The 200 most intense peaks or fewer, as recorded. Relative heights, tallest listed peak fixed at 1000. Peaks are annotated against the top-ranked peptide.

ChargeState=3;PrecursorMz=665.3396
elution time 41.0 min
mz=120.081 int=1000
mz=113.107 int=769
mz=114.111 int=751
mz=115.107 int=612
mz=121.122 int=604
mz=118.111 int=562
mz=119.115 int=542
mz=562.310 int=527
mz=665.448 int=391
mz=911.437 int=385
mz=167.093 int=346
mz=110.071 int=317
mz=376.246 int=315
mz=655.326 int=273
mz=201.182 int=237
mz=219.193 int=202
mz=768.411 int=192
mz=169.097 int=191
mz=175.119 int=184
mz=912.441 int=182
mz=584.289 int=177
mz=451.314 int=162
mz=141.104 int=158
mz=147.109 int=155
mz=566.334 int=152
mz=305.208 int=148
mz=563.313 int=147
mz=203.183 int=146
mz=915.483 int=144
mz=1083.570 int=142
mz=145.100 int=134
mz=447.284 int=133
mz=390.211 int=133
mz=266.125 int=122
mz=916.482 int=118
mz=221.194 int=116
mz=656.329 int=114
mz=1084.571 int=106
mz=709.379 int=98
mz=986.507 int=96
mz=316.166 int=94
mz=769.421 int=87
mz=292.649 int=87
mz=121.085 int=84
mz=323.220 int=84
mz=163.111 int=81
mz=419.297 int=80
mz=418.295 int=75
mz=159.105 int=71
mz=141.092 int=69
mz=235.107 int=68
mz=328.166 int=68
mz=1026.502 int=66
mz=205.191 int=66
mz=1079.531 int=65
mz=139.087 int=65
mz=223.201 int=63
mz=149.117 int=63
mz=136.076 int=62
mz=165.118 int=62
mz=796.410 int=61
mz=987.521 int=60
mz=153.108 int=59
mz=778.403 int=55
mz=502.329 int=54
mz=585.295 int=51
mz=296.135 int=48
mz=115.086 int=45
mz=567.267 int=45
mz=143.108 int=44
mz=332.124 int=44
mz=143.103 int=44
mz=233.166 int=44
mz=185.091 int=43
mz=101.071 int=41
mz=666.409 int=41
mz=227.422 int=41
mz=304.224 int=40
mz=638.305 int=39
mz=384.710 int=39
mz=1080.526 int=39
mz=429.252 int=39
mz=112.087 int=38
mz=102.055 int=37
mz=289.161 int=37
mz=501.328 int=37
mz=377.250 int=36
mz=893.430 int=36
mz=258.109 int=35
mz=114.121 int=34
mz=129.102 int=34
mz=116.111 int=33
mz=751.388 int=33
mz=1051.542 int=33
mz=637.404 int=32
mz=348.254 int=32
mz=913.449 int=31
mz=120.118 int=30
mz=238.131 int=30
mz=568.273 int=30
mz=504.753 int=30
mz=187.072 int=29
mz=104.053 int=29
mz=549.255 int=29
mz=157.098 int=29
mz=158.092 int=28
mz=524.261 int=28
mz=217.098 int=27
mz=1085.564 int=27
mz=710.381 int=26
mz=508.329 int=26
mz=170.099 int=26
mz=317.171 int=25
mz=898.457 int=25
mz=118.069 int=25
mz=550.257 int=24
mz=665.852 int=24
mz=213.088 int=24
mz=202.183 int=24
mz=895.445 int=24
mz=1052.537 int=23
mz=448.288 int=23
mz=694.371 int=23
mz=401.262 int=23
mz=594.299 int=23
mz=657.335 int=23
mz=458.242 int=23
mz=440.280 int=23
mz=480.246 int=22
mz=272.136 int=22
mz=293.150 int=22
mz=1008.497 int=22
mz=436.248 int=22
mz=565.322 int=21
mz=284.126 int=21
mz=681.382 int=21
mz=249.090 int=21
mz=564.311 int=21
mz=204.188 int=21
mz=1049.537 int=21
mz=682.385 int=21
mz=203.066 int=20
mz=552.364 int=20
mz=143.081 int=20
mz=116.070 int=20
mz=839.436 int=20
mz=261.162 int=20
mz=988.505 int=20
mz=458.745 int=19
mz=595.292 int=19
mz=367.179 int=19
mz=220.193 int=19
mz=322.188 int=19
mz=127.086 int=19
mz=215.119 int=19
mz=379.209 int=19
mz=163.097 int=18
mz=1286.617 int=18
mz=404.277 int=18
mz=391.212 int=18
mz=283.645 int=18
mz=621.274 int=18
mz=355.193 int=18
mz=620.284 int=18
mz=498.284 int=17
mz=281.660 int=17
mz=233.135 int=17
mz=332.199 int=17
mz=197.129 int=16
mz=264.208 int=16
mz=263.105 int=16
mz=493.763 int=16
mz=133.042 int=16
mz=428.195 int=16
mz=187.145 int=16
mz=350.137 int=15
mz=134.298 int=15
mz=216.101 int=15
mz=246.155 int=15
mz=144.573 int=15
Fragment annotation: 175.119 is y1 +R, 289.161 is y2 +N, 390.211 is y3 +T, 584.289 is y4 +H(+57.02), 292.649 is y4^2, 655.326 is y5 +A, 328.166 is y5^2, 768.411 is y6 +L, 384.710 is y6^2, 915.483 is y7 +F, 458.242 is y7^2, 986.507 is y8 +A, 493.763 is y8^2, 1083.570 is y9 +P, 376.246 is b1 +(+304.21)-A, 447.284 is b2 +A, 562.310 is b3 +D, 709.379 is b4 +F, 796.410 is b5 +S, 911.437 is b6 +D, 1008.497 is b7 +P, 1079.531 is b8 +A, 158.092 is y1-NH3, 272.136 is y2-NH3, 567.267 is y4-NH3, 283.645 is y4-H2O^2, 638.305 is y5-NH3, 751.388 is y6-NH3, 898.457 is y7-NH3, 778.403 is b5-H2O, 893.430 is b6-H2O, 348.254 is a1, 419.297 is a2, 681.382 is a4, 169.097 is int PA, 185.091 is int DP-CO, 187.072 is int AD, 203.066 is int SD, 213.088 is int DP, 217.098 is int FS-H2O, 235.107 is int FS, 238.131 is int AH(+57.02)-CO, 266.125 is int AH(+57.02), 284.126 is int DPA, 296.135 is int H(+57.02)T, 316.166 is int PAF, 332.199 is int AFL, 379.209 is int LAH(+57.02), 429.252 is int PAFL, 110.071 is imm H, 112.087 is imm R-NH3, 113.107 is reporter ion, 114.111 is reporter ion, 114.121 is reporter ion, 115.107 is reporter ion, 116.111 is reporter ion, 118.111 is reporter ion, 119.115 is reporter ion, 120.118 is reporter ion, 121.122 is reporter ion, 170.099 is int PA 13C, 293.150 is y4^2 13C, 317.171 is int PAF 13C, 377.250 is b1 13C, 391.212 is y3 13C, 448.288 is b2 13C, 458.745 is y7^2 13C, 563.313 is b3 13C, 568.273 is y4-NH3 13C, 585.295 is y4 13C, 656.329 is y5 13C, 657.335 is y5 13C2, 710.381 is b4 13C, 769.421 is y6 13C, 912.441 is b6 13C, 913.449 is b6 13C2, 916.482 is y7 13C, 1080.526 is b8 13C, 1084.571 is y9 13C
Top hit: (+304.21)-AADFSDPAFLAH(+57.02)TNR [90%]
Formula: C81[13C]7H132N25[15N]O27
Monoisotopic mass: 1992.9960 Da
Precursor error: +0.5 ppm
Share of listed intensity explained: 61%
Cleavages seen: 14 of 14
Observed mass: 1992.997 Da
Residues the ladder does not order: none

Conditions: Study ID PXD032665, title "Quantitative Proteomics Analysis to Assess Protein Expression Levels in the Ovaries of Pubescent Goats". Taxonomy: Capra hircus. The protein sample was treated with trypsin for digestion. Which instrument? Q Exactive HF.